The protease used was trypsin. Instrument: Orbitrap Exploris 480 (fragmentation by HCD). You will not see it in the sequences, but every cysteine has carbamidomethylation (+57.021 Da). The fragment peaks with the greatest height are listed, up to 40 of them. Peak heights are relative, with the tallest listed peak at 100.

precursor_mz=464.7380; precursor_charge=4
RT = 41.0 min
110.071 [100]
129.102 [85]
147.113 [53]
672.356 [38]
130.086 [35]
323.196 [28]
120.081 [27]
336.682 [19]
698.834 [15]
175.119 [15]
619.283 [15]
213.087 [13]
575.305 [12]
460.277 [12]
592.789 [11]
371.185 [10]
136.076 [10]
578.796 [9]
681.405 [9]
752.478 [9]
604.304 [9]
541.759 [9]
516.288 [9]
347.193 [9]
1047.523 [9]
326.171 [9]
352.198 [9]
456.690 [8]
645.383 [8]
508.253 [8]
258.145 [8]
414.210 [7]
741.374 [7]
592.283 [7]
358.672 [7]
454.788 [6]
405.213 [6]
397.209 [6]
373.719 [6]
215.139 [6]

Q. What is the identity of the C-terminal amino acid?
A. K, lysine.

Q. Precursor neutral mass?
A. 1854.923 Da, where the mass equals 4 times (m/z − 1.00728).

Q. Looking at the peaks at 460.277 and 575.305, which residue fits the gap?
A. Gap: 115.028 | Match: aspartate (D) | Residue mass: 115.027

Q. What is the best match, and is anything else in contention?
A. GKRPSFTDSAHPDIAEK
Reliability: 99%

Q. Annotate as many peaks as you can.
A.
147.113  y1
347.193  y3
460.277  y4
575.305  y5
672.356  y6
336.682  y6²⁺
405.213  y7²⁺
541.759  y10²⁺
592.283  y11²⁺
1047.523  b10
592.789  b11²⁺
698.834  b13²⁺
129.102  y1-H2O
130.086  y1-NH3
258.145  y2-H2O
213.087  PD internal
326.171  PDI internal
397.209  PDIA internal
110.071  imm H
120.081  imm F

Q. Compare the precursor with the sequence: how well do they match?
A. Calc. m/z 464.7379, error +0.3 ppm.

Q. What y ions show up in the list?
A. y1, y3, y4, y5, y6, y7, y10 and y11.

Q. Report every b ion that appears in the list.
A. b10, b11 and b13.